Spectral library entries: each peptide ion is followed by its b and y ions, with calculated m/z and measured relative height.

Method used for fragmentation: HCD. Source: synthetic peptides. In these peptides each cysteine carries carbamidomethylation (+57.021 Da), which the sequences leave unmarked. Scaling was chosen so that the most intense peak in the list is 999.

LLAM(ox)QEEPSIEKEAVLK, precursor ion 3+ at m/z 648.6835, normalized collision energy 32
147.113 444 y1
227.175 999 b2
260.197 397 y2
298.213 314 b3
344.224 32 y6++
359.265 112 y3
408.745 39 y7++
430.302 170 y4
445.248 87 b4
465.287 63 y8++
508.803 60 y9++
557.329 913 y10++
559.345 191 y5
573.307 204 b5
621.851 129 y11++
686.372 250 y12++
687.440 266 y6
702.349 57 b6
750.401 509 y13++
757.874 16 b13++
793.393 19 b14++
816.483 354 y7
823.919 301 y14++
831.392 120 b7
842.927 12 b15++
859.438 634 y15++
915.979 99 y16++
929.567 124 y8
1015.477 26 b9
1016.599 112 y9
1113.651 873 y10
1128.561 11 b10
1242.694 171 y11
1371.737 131 y12
1499.795 54 y13

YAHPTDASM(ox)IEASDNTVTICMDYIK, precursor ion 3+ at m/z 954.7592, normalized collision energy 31
147.113 191 y1
372.167 502 b3
669.328 248 y5
756.331 235 b7
829.358 899 y6
843.363 219 b8
942.442 363 y7
990.399 649 b9
1043.490 999 y8
1103.483 395 b10
1142.558 428 y9
1232.525 210 b11
1243.606 182 y10
1630.745 269 y14

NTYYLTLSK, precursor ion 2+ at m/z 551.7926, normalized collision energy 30
147.113 129 y1
216.098 441 b2
234.145 317 y2
347.229 181 y3
379.161 100 b3
448.277 397 y4
494.771 26 y8++
561.361 440 y5
724.424 999 y6
887.487 873 y7
956.472 17 b8
988.535 210 y8

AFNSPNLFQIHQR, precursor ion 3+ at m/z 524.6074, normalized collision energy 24
175.119 38 y1
219.113 299 b2
303.178 45 y2
333.156 70 b3
414.727 25 y6++
420.188 58 b4
440.236 86 y3
471.269 9 y7++
528.291 40 y8++
553.320 44 y4
576.817 886 y9++
620.333 504 y10++
677.355 999 y11++
681.379 77 y5
750.889 51 y12++
828.448 110 y6
941.532 36 y7
1055.574 23 y8
1152.627 31 y9

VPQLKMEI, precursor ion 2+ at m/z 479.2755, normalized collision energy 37
132.102 672 y1
197.128 814 b2
261.145 128 y2
317.186 23 y5++
325.187 117 b3
381.215 19 y6++
392.185 234 y3
429.741 999 y7++
438.271 125 b4
520.280 902 y4
566.366 27 b5
633.364 684 y5
697.407 61 b6
761.423 312 y6
858.475 128 y7

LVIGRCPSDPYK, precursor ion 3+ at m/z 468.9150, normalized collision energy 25
147.113 34 y1
213.160 128 b2
310.176 12 y2
407.229 201 y3
522.256 3 y4
540.251 128 y9++
596.793 999 y10++
646.327 168 y11++
706.341 10 y6
866.371 3 y7

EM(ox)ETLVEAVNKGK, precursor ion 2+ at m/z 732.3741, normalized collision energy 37
147.113 110 y1
204.134 374 y2
277.085 544 b2
332.229 437 y3
406.128 100 b3
446.272 766 y4
545.341 353 y5
616.378 632 y6
745.420 999 y7
844.489 953 y8
957.573 395 y9
1058.620 235 y10
1187.663 248 y11

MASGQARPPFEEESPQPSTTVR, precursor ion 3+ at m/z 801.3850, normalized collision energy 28
175.119 64 y1
203.085 204 b2
290.117 74 b3
330.687 96 y6++
347.138 20 b4
375.235 36 y3
443.243 504 y8++
475.197 44 b5
476.283 36 y4
486.759 135 y9++
546.234 35 b6
563.315 33 y5
586.779 39 b11++
651.301 89 b12++
660.367 999 y6
702.335 300 b7
715.822 158 b13++
759.338 168 b14++
788.426 92 y7
802.384 707 y14++
807.865 26 b15++
850.910 200 y15++
871.894 54 b16++
885.479 725 y8
928.961 50 y16++
964.479 153 y17++
972.511 192 y9
1028.508 47 y18++
1043.509 66 b10
1057.019 157 y19++
1100.535 421 y20++
1101.553 343 y10
1136.054 104 y21++
1172.552 60 b11
1230.596 47 y11
1301.594 37 b12
1430.637 94 b13
1517.669 216 b14

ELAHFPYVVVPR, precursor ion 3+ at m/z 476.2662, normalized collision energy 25
136.589 3 y2++
175.119 34 y1
186.124 13 y3++
235.658 47 y4++
243.134 9 b2
272.172 266 y2
285.192 31 y5++
299.653 5 b5++
348.179 23 b6++
371.240 337 y3
415.250 18 y7++
429.711 22 b7++
451.230 22 b4
470.309 999 y4
479.245 17 b8++
488.784 8 y8++
528.779 2 b9++
557.314 6 y9++
569.377 314 y5
592.832 40 y10++
598.298 94 b5
649.374 7 y11++
695.351 30 b6
732.440 39 y6
829.493 33 y7
858.414 203 b7
957.483 78 b8
976.561 13 y8
1056.551 15 b9

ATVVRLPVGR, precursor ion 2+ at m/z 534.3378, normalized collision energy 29
173.092 363 b2
175.119 999 y1
232.140 57 y2
272.160 176 b3
369.237 51 b7++
371.229 75 b4
398.761 81 y7++
428.262 725 y4
448.295 79 y8++
527.330 541 b5
541.346 586 y5
640.414 259 b6
836.535 339 b8
893.557 589 b9